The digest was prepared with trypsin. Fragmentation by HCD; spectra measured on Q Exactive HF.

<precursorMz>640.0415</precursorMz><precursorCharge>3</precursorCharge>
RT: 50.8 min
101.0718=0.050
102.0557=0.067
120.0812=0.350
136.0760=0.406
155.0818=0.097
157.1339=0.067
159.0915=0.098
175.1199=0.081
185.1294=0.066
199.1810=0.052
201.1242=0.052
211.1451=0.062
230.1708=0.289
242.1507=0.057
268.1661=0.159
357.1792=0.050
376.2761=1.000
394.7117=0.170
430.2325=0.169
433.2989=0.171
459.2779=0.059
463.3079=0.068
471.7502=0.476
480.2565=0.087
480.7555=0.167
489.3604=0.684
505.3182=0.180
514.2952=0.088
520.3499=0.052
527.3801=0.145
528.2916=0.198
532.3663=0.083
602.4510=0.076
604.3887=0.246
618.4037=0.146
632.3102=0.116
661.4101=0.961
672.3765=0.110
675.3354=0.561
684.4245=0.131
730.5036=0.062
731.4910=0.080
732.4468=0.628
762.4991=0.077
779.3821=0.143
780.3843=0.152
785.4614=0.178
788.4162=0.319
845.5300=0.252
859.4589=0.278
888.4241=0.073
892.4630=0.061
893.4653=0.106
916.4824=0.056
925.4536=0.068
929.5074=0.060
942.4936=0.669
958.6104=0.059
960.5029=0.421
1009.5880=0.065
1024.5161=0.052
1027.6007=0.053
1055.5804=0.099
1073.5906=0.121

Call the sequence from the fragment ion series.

For precursor m/z 640.0415 and charge 3+: neutral mass 1917.103 Da.

Reading from the C-terminal end, the y series starts at water plus a proton (19.018):
y1 376.2761: +357.2583 = K(+229.16)
y2 489.3604: +113.0843 = L/I
y3 604.3887: +115.0283 = D
y4 661.4101: +57.0214 = G
y5 732.4468: +71.0367 = A
y6 845.5300: +113.0832 = L/I
y7 958.6104: +113.0804 = L/I
From the last y ion to the intact peptide (MH+): 959.50 = residues left unassigned

b-ion series, N-terminus onward, starting at 1.007 (a proton):
b(n) 675.3354: +674.3281 = residues left unassigned
b(n) 788.4162: +113.0808 = L/I
b(n) 859.4589: +71.0427 = A
b(n) 960.5029: +101.0440 = T
b(n) 1073.5906: +113.0877 = L/I

So far the sequence reads <gap 674.3281>LATLLAGDLK[+229.1629], with masses in place of the unread parts. Each L may be isoleucine.

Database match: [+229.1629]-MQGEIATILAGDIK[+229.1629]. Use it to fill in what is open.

[+229.1629]-MQGE accounts for the 674.3281 gap (calc. 674.326).
Whole peptide: calculated 1917.101 Da, measured 1917.103.

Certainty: 99%
Matched peaks: 376.2761 is y1, 489.3604 is y2, 604.3887 is y3, 661.4101 is y4, 732.4468 is y5, 845.5300 is y6, 958.6104 is y7, 675.3354 is b4, 788.4162 is b5, 859.4589 is b6, 960.5029 is b7, 1073.5906 is b8, 942.4936 is b7-H2O, 1055.5804 is b8-H2O, 157.1339 is internal-IA-CO, 185.1294 is internal-IA, 242.1507 is internal-LAG, 357.1792 is internal-LAGD, 101.0718 is imm(Q), 102.0557 is imm(E), 230.1708 is tag ion